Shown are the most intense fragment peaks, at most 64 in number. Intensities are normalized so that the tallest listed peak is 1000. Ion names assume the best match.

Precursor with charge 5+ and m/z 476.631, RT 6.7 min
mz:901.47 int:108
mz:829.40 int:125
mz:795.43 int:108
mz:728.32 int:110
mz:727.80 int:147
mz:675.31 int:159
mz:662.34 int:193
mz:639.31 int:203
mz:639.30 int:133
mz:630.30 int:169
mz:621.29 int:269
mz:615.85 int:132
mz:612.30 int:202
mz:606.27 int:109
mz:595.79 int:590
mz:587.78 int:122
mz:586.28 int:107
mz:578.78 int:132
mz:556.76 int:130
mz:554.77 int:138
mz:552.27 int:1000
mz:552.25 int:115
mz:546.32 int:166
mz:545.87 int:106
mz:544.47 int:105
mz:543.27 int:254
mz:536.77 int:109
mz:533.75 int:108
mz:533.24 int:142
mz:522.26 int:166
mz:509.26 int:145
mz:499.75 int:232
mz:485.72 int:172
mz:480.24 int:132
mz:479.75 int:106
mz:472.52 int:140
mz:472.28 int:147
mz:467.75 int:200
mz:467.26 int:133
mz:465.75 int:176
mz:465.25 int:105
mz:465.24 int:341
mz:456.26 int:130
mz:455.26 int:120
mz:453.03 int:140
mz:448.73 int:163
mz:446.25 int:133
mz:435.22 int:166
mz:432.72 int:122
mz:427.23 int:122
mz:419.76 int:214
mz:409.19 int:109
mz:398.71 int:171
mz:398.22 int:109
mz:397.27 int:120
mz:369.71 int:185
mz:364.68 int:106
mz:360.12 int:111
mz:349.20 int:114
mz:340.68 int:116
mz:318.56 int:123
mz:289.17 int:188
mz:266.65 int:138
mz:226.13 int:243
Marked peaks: 465.24 y8++ | 552.27 y10++ | 595.79 y11++ | 639.30 y12++ | 369.71 b7++ | 901.47 b8 | 479.75 b9++ | 662.34 y6-NH3 | 499.75 b10-NH3++ | 543.27 b11-NH3++ | 586.28 b12-H2O++ | 630.30 b13-NH3++
Putative IDs:
* KPRNQGGYGGSSSSSSYGSGRRF (90%)
Protein match: Heterogeneous nuclear ribonucleoprotein A1 (Hnrnpa1, P49312) | Organism: Mus musculus | Residues the ladder does not order: K1-G7, G10-S11, S16-F23

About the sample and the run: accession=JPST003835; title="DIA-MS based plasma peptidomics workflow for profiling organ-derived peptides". This one is from Mus musculus. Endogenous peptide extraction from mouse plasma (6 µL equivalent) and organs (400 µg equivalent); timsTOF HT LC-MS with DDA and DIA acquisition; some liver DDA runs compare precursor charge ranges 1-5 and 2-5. Conditions of this sample: material: liver; extract: endogenous peptide extract. Undigested sample; no protease applied. Instrument: timsTOF HT.